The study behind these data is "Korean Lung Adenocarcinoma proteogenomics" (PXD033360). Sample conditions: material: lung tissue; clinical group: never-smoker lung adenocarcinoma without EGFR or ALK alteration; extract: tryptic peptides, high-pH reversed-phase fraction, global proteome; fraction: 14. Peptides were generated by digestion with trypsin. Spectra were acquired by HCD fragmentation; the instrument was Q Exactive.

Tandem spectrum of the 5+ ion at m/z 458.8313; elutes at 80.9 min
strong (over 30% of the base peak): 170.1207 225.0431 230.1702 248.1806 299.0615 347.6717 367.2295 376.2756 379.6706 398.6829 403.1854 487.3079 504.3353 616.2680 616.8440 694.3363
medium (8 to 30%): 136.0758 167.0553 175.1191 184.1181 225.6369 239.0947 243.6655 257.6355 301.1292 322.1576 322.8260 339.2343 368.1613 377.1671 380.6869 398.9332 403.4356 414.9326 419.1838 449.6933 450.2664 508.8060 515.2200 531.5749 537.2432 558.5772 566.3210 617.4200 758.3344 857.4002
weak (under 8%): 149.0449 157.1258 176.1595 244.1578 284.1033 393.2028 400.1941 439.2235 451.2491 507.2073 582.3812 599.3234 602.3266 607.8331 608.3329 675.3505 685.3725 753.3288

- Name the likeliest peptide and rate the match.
  [TMT6plex]-HM[Oxidation]EDYHTDRQDIQK[TMT6plex], near certain

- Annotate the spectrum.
  376.2756 → y1+
504.3353 → y2+
617.4200 → y3+
508.8060 → y6++
566.3210 → y7++
616.8440 → y8++
685.3725 → y9++
367.2295 → b1+
184.1181 → b1++
257.6355 → b2++
322.1576 → b3++
758.3344 → b4+
379.6706 → b4++
558.5772 → b11+++
487.3079 → y2-NH3+
244.1578 → y2-NH3++
607.8331 → y8-H2O++
608.3329 → y8-NH3++
450.2664 → b2-CH4SO+
694.3363 → b4-CH4SO+
857.4002 → b5-CH4SO+
339.2343 → a1+
400.1941 → internal-DRQ
515.2200 → internal-DRQD
136.0758 → Imm-Y
230.1702 → whole tag